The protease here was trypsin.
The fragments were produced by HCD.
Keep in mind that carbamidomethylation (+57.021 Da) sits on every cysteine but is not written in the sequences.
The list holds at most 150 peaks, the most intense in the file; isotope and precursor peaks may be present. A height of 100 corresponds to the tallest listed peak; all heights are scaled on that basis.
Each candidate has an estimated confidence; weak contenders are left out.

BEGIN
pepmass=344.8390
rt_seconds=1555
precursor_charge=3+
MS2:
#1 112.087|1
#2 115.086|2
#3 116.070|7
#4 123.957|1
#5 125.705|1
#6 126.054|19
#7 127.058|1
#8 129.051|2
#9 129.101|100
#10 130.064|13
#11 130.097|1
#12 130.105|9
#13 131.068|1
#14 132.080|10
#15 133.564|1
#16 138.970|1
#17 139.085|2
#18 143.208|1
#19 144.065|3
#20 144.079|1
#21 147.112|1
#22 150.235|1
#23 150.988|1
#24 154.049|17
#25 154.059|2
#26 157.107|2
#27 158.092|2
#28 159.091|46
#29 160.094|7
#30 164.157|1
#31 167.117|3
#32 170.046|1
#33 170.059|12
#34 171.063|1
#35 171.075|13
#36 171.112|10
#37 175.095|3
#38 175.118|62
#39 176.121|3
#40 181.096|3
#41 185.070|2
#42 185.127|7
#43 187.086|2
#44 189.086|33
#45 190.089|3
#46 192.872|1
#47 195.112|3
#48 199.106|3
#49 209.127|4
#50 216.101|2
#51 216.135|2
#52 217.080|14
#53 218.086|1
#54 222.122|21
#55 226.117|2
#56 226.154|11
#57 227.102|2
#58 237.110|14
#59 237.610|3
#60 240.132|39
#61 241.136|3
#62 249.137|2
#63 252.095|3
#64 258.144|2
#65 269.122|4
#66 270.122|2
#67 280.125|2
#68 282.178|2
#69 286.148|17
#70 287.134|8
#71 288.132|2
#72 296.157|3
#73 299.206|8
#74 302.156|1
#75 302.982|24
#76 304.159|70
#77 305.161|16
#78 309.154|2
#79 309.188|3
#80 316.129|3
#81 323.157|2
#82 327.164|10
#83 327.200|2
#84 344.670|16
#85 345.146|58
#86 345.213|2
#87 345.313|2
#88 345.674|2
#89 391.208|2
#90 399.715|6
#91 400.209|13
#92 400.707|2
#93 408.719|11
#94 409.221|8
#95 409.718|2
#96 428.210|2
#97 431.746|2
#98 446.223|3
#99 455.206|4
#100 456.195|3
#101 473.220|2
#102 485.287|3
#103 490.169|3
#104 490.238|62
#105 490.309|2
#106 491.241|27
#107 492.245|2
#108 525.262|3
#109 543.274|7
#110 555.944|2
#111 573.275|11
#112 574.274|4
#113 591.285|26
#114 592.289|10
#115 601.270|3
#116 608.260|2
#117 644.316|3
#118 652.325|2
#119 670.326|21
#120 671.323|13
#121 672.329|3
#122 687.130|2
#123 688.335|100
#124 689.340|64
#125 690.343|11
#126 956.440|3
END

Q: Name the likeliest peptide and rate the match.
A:
1. SEKPTWER (99%)

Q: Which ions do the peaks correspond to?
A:
y5: 688.335
y2: 304.159
y5 iso1: 689.340
y1: 175.118
y3: 490.238
imm. W: 159.091
internal EK-H2O: 240.132
a2: 189.086
y3 iso1: 491.241
y4: 591.285
y5-H2O: 670.326
y2-H2O: 286.148
y2 iso1: 305.161
y3-NH3^2+: 237.110
b2: 217.080
y5-H2O iso1: 671.323
y6-NH3^2+: 400.209
y4-H2O: 573.275
internal KP: 226.154
y5 iso2: 690.343
y6^2+: 408.719
y4 iso1: 592.289
internal PT-CO: 171.112
b3-H2O: 327.164
y6^2+ iso1: 409.221
y2-NH3: 287.134
imm. W iso1: 160.094
b5: 543.274
y6-H2O^2+: 399.715
y4-H2O iso1: 574.274
y1 iso1: 176.121
y5-H2O iso2: 672.329
b5-H2O: 525.262
internal EK-H2O iso1: 241.136
internal KPT-H2O: 309.188
y3-NH3^2+ iso1: 237.610
a2 iso1: 190.089
internal PT: 199.106
internal PT-H2O: 181.096
internal WE: 316.129
y1-NH3: 158.092
y6-NH3^2+ iso1: 400.707
internal TW-H2O: 270.122
internal EK: 258.144
internal TW: 288.132
internal KPT: 327.200
y3 iso2: 492.245
y1-H2O: 157.107
b2 iso1: 218.086
imm. R-NH3: 112.087

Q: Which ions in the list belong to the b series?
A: b2 and b5.

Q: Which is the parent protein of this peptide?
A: Palmitoyltransferase ZDHHC7 (ZDHHC7, Q9NXF8), residues 257 to 264.